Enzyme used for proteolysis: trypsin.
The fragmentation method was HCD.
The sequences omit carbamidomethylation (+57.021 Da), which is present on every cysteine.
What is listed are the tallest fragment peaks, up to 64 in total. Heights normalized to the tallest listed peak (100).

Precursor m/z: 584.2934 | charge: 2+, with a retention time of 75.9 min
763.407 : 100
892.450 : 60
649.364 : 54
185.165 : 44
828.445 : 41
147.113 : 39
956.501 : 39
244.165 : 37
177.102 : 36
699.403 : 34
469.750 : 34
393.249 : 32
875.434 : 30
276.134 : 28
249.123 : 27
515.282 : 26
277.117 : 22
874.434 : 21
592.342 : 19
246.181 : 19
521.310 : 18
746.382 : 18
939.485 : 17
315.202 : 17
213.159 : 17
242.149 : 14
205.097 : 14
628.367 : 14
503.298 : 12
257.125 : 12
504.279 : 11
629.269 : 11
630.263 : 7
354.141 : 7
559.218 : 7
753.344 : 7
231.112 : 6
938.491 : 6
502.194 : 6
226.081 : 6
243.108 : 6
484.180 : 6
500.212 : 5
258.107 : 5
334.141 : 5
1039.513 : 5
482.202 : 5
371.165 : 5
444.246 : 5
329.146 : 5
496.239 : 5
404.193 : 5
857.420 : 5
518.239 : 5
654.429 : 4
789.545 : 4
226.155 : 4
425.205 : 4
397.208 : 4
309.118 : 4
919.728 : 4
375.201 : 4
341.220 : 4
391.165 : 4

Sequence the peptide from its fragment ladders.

From precursor m/z 584.2934 and charge 2+, the neutral mass comes to 1166.572 Da.

From the C-terminus, the y series, with water plus one proton (19.018) as its origin:
y1 147.113: +128.095 = K
y2 246.181: +99.068 = V
y3 393.249: +147.068 = F
y4 521.310: +128.061 = Q
y5 592.342: +71.032 = A
y6 649.364: +57.022 = G
y7 763.407: +114.043 = N
y8 892.450: +129.043 = E
y9 1039.513: +147.063 = F
How far from the last y ion to MH+? 128.07 = a gap, perhaps Q, or A + G

Putting the steps together: <gap 128.07>FENGAQFVK. This is not a full sequence.

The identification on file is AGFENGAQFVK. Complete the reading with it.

AG weighs 128.059, for the gap of 128.07.
Calculated mass 1166.572 Da; observed 1166.572 Da.

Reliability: 0.99
Ions assigned: {"147.113": "y1", "246.181": "y2", "393.249": "y3", "521.310": "y4", "592.342": "y5", "649.364": "y6", "763.407": "y7", "892.450": "y8", "1039.513": "y9", "276.134": "b3", "503.298": "y4-H2O", "504.279": "y4-NH3", "746.382": "y7-NH3", "874.434": "y8-H2O", "502.194": "b5-NH3", "559.218": "b6-NH3", "629.269": "b7-H2O", "177.102": "GF-CO internal", "205.097": "GF internal", "243.108": "NGA internal", "249.123": "FE-CO internal", "257.125": "GAQ internal", "277.117": "FE internal", "334.141": "GFE internal", "371.165": "NGAQ internal", "375.201": "QFV internal", "404.193": "GAQF internal"}